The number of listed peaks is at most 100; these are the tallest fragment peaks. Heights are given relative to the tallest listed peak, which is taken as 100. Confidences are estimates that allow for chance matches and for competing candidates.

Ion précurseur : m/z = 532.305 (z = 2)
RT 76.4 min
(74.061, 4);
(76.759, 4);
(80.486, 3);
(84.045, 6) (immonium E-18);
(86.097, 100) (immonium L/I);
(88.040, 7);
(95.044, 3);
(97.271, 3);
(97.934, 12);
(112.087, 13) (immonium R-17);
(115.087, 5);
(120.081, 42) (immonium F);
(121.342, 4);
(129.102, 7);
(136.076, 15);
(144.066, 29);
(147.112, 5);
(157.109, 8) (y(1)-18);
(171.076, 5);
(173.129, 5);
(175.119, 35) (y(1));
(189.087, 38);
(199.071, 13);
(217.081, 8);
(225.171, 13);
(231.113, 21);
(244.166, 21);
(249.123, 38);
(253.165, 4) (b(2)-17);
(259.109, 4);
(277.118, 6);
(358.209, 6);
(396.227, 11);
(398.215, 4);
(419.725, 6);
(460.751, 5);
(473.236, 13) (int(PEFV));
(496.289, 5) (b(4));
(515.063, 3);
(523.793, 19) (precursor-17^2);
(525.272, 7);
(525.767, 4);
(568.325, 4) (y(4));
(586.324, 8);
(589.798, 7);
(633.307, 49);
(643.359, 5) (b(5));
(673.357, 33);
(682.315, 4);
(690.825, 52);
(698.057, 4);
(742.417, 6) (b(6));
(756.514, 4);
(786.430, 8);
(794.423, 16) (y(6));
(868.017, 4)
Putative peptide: RLPEFVFR
Reliability: 0.98
Molecular formula: C51H78N14O11 | Calculated mass: 1062.5974 Da | Explained intensity: 36% | Cleavages seen: 5 of 7 | Protein: VWFA domain-containing protein (NEMVEDRAFT_v1g225879, A8DW18) | Position in protein: 65-72

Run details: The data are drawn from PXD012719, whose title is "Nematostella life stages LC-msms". The sample derives from Nematostella vectensis. Protein cleavage by trypsin. Instrument: Q Exactive; fragmentation: HCD.